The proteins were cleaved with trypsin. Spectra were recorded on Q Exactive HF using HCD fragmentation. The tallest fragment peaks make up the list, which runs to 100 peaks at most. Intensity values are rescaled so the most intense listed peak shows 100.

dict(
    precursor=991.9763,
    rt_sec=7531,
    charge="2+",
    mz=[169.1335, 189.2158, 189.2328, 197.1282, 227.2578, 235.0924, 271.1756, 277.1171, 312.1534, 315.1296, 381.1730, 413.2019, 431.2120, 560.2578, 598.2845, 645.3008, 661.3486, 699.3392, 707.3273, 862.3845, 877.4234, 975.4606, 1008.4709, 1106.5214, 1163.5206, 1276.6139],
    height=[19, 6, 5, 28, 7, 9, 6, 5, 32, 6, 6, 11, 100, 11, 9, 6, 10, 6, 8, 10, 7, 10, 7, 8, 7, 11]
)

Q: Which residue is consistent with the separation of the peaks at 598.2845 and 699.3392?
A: The difference is 101.0547, which corresponds to threonine (T), residue mass 101.0477.

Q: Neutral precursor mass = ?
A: (m/z − 1.00728) × 2 = 1981.938 Da.

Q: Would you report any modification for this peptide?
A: No reportable modification.

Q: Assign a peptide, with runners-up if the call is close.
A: AQDPSVTYLMGLFEPVDT
P(correct): 99%

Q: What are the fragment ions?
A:
- 169.1335: internal PV-CO
- 197.1282: internal PV
- 235.0924: y2
- 277.1171: internal FE
- 312.1534: internal PVD
- 315.1296: b3
- 413.2019: y4-H2O
- 431.2120: y4
- 560.2578: y5
- 598.2845: b6
- 699.3392: b7
- 707.3273: y6
- 862.3845: b8
- 877.4234: y8
- 975.4606: b9
- 1008.4709: y9
- 1106.5214: b10
- 1163.5206: b11
- 1276.6139: b12

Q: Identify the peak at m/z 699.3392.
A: Ion: b7. m/z: 699.3392. Corresponds to the first 7 residues (AQDPSVT), charge 1+.